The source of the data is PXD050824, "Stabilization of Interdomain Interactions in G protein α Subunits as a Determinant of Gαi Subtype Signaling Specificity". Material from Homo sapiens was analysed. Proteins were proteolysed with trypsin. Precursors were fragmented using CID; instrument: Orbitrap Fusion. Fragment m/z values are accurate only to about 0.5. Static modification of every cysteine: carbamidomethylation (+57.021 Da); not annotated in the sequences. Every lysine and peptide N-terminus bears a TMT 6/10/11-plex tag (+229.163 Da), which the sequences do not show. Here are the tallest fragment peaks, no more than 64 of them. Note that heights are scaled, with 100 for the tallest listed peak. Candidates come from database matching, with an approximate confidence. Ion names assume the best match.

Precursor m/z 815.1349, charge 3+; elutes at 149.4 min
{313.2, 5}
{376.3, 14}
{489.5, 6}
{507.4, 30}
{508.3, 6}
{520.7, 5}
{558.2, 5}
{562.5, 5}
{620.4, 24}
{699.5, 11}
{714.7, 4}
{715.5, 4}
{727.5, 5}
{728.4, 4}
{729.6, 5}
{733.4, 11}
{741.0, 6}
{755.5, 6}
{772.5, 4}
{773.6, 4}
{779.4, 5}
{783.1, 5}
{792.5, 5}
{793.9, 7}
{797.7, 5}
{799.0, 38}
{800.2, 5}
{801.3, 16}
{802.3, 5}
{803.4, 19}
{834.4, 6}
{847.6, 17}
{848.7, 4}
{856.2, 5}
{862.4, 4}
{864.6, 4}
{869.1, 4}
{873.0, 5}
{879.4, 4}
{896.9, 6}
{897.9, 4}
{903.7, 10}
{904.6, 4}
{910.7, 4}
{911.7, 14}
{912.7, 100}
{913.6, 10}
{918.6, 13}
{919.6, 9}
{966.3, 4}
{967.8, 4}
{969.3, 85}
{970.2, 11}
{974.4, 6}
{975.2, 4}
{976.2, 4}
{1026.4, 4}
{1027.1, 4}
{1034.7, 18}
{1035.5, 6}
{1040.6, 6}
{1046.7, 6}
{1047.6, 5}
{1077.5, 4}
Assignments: [(376.3, "y1 +K"), (507.4, "y2 +M"), (620.4, "y3 +I"), (733.4, "y4 +L"), (847.6, "y5 +N"), (918.6, "y6 +A"), (1046.7, "y7 +Q"), (727.5, "b5"), (911.7, "b7 +AL"), (1040.6, "b8 +E"), (799.0, "b13^2"), (912.7, "b15^2 +NL"), (969.3, "b16^2 +I"), (903.7, "b15-H2O^2"), (699.5, "b11^2 or a5"), (508.3, "y2 13C"), (848.7, "y5 13C"), (919.6, "y6 13C"), (1047.6, "y7 13C")]
Interpretation: EAALLALEEDIQANLIMK
P(correct): 0.99
Modified residues: only the fixed ones
Molecular formula: C103[13C]8H189N23[15N]2O33S
Calculated monoisotopic mass: 2442.3809 Da
Error: +0.8 ppm
Matched intensity: 61%
Source protein: ATPase family gene 2 protein homolog A (AFG2A, Q8NB90)
Species: Homo sapiens